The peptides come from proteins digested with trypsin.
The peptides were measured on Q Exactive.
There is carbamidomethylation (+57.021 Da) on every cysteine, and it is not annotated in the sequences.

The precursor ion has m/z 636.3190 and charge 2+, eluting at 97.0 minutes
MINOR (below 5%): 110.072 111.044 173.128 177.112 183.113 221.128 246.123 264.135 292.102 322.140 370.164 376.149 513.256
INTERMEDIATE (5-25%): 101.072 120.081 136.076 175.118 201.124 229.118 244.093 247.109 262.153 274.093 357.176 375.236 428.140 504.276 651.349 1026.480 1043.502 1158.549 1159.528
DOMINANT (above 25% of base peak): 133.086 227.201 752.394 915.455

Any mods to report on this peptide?
No modification to report.

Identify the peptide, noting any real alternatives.
IDQYTFELSR (near certain, 99%)

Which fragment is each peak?
175.118 -> y1, 262.153 -> y2, 375.236 -> y3, 504.276 -> y4, 651.349 -> y5, 752.394 -> y6, 915.455 -> y7, 1043.502 -> y8, 1158.549 -> y9, 229.118 -> b2, 357.176 -> b3, 1026.480 -> y8-NH3, 513.256 -> y8-H2O 2+, 201.124 -> a2, 244.093 -> internal-DQ, 101.072 -> Imm-Q, 120.081 -> Imm-F, 136.076 -> Imm-Y

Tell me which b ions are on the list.
b2 and b3.

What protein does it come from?
Vitamin D-binding protein (GC, A0A8P0TJY2), residues 360 to 369.